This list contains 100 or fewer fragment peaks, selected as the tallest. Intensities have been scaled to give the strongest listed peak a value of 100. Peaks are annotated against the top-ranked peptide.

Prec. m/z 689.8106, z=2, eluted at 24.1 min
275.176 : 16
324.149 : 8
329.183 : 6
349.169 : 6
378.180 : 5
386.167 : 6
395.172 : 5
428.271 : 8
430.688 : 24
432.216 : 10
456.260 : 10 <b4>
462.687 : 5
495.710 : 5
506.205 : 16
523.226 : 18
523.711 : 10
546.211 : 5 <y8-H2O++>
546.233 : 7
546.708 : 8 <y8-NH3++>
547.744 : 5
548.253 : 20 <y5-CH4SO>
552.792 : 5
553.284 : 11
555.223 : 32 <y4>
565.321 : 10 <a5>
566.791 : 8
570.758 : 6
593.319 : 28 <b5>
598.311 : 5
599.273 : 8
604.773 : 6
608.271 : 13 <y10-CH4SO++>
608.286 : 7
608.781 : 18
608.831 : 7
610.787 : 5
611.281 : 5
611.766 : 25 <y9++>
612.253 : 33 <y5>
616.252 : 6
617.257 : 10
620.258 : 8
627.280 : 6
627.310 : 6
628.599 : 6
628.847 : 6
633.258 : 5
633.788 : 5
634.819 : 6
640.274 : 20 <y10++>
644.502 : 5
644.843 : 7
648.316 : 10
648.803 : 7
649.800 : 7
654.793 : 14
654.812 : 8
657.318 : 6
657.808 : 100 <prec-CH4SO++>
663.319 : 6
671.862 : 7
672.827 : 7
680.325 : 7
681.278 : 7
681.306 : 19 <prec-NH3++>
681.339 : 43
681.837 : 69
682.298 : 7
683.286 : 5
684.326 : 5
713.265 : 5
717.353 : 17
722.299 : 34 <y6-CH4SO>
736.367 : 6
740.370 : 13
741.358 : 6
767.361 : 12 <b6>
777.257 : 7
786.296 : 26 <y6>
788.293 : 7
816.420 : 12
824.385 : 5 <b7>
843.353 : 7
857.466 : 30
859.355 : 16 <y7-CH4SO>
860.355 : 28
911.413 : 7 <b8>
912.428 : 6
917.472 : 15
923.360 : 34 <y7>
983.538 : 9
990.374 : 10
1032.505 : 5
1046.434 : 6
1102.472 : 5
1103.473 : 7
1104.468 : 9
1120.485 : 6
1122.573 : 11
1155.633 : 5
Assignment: VGIWHC[Propionamide]GSC[Propionamide]M[Oxidation]K
Probability: 99%
PTMs: propionamide on C6, propionamide on C9 and oxidation on M10
Formula: C58H91N17O16S3
Theoretical neutral mass: 1377.5992 Da
Share of listed intensity explained: 37%
Cleavages seen: 7 of 10
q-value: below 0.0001
Source protein: Large ribosomal subunit protein eL43 (RPL37A, P61513)
Residues: 52-62
Order not shown by the fragments: I3-W4, C9-K11

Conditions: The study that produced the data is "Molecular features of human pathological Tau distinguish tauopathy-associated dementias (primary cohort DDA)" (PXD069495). The sample material stems from Homo sapiens. Recorded for this sample: material: cerebral cortex; clinical group: chronic traumatic encephalopathy; extract: sarkosyl-insoluble fraction. Proteins were subjected to digestion with trypsin. Acquisition was done on timsTOF Pro.